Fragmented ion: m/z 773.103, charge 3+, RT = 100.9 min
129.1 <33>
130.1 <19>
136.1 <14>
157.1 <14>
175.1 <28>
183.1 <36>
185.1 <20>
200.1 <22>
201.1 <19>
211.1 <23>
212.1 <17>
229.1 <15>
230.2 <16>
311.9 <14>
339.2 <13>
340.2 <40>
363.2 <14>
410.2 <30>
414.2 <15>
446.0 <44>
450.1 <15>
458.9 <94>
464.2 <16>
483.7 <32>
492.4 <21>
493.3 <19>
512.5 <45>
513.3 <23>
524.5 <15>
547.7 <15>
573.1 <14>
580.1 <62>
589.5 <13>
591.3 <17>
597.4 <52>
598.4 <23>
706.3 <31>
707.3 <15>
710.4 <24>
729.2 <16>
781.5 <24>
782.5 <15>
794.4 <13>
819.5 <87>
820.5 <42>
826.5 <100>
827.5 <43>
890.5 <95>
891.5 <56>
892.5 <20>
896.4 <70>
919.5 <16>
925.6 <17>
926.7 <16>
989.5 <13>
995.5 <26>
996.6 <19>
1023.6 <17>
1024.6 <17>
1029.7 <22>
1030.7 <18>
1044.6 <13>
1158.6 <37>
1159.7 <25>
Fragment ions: y1 (175.1), y8 (890.5), y8++ (446.0), y9 (989.5), b6 (591.3), b8 (819.5), b8++ (410.2), b9++ (458.9), b10 (1029.7), b11 (1158.6), y1-H2O (157.1), y2-NH3 (229.1), y4 or b5 (492.4), b11++ or y11++ (580.1), y6 or b7 (706.3), b8 isotope (820.5), y8 isotope (891.5), b10 isotope (1030.7)
Best candidate: AVAHLVDLPLEVAVPSLTVM[Oxidation]AR, probability 0.90
Monoisotopic mass: 2316.2875 Da | Intensity explained: 40% | Backbone bonds with an ion: 8 of 21 | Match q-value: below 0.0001 | Species: Mycolicibacterium smegmatis | Measured neutral mass: 2316.287 Da

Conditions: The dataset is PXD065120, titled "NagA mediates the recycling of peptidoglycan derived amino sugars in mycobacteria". The sample was sourced from Mycolicibacterium smegmatis. Recorded for this sample: material: whole cells; medium: Middlebrook 7H9; time: mid-exponential phase (OD600 0.8); genotype: nagA deletion mutant. Protein cleavage by trypsin. MS/MS acquired on Orbitrap Fusion. Fragment tolerance: 0.5 m/z.